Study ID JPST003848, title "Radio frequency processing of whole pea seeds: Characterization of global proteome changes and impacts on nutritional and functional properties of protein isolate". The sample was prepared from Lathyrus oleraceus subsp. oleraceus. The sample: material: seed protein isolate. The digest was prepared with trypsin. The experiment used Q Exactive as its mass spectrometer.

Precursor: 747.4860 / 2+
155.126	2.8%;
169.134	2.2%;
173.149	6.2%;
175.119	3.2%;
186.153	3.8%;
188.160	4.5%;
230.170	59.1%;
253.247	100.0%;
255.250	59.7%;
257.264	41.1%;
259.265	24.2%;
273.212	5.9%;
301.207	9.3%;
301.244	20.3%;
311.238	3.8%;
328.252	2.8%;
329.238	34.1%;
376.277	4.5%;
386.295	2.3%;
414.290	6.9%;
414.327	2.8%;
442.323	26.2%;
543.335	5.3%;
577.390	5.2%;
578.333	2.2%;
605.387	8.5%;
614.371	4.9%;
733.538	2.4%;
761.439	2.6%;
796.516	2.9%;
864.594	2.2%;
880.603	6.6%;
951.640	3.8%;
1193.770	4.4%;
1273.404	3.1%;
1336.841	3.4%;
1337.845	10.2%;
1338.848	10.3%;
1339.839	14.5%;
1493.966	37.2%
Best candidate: [+229.1629]-ALEAFK[+229.1629]K[+229.1629] (prob. 90%)
Chemical formula: C62[13C]12H123N12[15N]3O16; Monoisotopic mass: 1492.9586 Da; Precursor error: -0.8 ppm; Share of listed intensity explained: 28%; Measured neutral mass: 1492.957 Da; Residues whose order the peaks leave open: none
Assigned peaks:
- y(1) +K[+229.1629], 376.28
- y(2) +K[+229.1629], 733.54
- y(3) +F, 880.60
- y(4) +A, 951.64
- y(6) +LE, 1193.77
- b(1) +[+229.1629]-A, 301.21
- b(2) +L, 414.29
- b(3) +E, 543.34
- b(4) +A, 614.37
- b(5) +F, 761.44
- a(1), 273.21
- a(2), 386.30
- precursor, 1493.97
- cleaved tag, 230.17